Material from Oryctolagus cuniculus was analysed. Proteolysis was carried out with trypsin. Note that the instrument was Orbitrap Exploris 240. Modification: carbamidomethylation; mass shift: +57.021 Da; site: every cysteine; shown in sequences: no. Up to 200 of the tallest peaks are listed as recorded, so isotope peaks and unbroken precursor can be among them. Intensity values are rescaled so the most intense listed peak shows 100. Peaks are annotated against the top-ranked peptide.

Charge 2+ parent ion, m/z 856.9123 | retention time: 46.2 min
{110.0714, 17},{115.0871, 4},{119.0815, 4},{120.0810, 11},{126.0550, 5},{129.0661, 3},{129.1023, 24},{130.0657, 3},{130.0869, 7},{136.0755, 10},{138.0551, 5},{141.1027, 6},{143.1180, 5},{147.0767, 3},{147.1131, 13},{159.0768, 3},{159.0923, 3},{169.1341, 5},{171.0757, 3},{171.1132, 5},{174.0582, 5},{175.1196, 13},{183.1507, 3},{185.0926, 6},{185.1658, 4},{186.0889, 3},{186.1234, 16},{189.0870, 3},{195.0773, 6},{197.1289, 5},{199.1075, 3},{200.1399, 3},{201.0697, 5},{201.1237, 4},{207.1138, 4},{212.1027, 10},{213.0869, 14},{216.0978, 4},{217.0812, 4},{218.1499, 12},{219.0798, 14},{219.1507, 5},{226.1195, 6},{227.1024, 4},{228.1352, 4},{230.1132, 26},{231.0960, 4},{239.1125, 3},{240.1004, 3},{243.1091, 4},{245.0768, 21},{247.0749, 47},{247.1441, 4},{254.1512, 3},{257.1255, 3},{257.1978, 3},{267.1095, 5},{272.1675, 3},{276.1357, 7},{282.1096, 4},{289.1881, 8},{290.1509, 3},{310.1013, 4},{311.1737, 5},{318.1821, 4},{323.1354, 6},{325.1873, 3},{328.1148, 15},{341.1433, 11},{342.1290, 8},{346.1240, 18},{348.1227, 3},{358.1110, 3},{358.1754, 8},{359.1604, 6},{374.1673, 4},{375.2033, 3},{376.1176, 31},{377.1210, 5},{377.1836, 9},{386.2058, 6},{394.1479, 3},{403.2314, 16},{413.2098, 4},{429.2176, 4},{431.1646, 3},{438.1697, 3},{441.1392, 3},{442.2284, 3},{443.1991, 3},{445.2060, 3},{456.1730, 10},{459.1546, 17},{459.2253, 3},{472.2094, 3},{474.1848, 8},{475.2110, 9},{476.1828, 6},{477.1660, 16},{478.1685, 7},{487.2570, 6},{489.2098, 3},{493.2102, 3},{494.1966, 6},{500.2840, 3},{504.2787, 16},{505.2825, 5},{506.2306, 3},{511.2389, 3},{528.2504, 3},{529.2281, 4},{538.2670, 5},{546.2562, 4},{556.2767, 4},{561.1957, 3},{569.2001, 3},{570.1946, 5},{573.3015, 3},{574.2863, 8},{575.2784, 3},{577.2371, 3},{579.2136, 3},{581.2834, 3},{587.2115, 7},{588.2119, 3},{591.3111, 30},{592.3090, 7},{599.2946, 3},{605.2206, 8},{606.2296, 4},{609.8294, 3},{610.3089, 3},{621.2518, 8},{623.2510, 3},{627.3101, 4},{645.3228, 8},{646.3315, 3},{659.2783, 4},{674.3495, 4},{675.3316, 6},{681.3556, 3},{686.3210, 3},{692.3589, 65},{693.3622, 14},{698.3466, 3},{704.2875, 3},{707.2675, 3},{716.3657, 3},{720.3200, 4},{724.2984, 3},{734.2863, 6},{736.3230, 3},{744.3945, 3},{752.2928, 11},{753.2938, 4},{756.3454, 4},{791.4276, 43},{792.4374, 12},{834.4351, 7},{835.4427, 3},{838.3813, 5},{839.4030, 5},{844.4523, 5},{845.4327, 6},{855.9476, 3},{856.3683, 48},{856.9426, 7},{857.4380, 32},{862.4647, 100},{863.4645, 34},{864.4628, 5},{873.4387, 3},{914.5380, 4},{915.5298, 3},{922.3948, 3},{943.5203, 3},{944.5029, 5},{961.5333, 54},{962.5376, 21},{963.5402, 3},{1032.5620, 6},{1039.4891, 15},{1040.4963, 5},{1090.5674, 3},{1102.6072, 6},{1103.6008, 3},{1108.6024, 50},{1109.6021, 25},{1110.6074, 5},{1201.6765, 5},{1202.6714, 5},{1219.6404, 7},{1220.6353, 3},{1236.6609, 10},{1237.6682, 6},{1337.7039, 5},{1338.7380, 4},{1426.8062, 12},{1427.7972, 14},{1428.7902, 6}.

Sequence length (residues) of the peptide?
A total of 16 residues.

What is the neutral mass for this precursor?
It comes to 1711.810 Da, via (m/z − 1.00728) × 2.

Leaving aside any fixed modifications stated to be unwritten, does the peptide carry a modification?
None to report.

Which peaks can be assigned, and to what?
- y1 +K, 147.11
- y2 +A, 218.15
- y3 +A, 289.19
- y4 +N, 403.23
- y5 +T, 504.28
- y6 +S, 591.31
- y7 +T, 692.36
- y8 +V, 791.43
- y9 +A, 862.46
- y10 +V, 961.53
- y11 +F, 1108.60
- y12 +Q, 1236.66
- y13 +T, 1337.70
- b2 +MD, 247.07
- b3 +E, 376.12
- b4 +T, 477.17
- b5 +Q, 605.22
- b6 +F, 752.29
- b8 +VA, 922.39
- y1-H2O, 129.10
- y1-NH3, 130.09
- y2-H2O, 200.14
- y2-NH3, 201.12
- y4-NH3, 386.21
- y5-NH3, 487.26
- y6-H2O, 573.30
- y6-NH3, 574.29
- y7-H2O, 674.35
- y7-NH3, 675.33
- y9-H2O, 844.45
- y9-NH3, 845.43
- y10-H2O, 943.52
- y10-NH3, 944.50
- y12-NH3, 1219.64
- y12-H2O++, 609.83
- b3-H2O, 358.11
- b4-H2O, 459.15
- b5-H2O, 587.21
- b6-H2O, 734.29
- a2, 219.08
- a3, 348.12
- a6, 724.30
- internal VA-CO, 143.12
- internal TS-H2O, 171.08
- internal VA, 171.11
- internal NA, 186.09
- internal TS, 189.09
- internal TQ-H2O, 212.10
- internal ET-H2O, 213.09
- internal TN, 216.10
- internal DE-CO, 217.08
- internal FV-CO, 219.15
- internal TQ, 230.11
- internal ET, 231.10
- internal DE, 245.08
- internal FV, 247.14
- internal NAA, 257.13
- internal QF, 276.14
- internal FVA, 318.18
- internal DET-H2O, 328.11
- internal DET, 346.12
- internal TNAA, 358.18
- internal STNA, 374.17
- internal QFV, 375.20
- internal TQF, 377.18
- internal DETQ, 474.18
- imm(F), 120.08
- b3 isotope, 377.12
- b4 isotope, 478.17
- y5 isotope, 505.28
- b5-H2O isotope, 588.21
- y6 isotope, 592.31
- b5 isotope, 606.23
- y7 isotope, 693.36
- b6 isotope, 753.29
- y8 isotope, 792.44
- y9 isotope, 863.46
- y9 2nd isotope, 864.46
- y10 isotope, 962.54
- y10 2nd isotope, 963.54
- y11 isotope, 1109.60
- y11 2nd isotope, 1110.61
- y12-NH3 isotope, 1220.64
- y12 isotope, 1237.67

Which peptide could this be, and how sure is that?
MDETQFVAVTSTNAAK (confident, 99%)

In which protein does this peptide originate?
Amidohydrolase-related domain-containing protein (A0A5F9CVA3), residues 324 to 339; the same sequence is also encoded elsewhere (other genes: 3).

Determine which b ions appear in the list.
b2, b3, b4, b5, b6 and b8.

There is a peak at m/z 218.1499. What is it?
The ion observed at m/z 218.1499 is y2. It represents the last 2 residues (AK), charge 1+.

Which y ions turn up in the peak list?
y1, y2, y3, y4, y5, y6, y7, y8, y9, y10, y11, y12 and y13.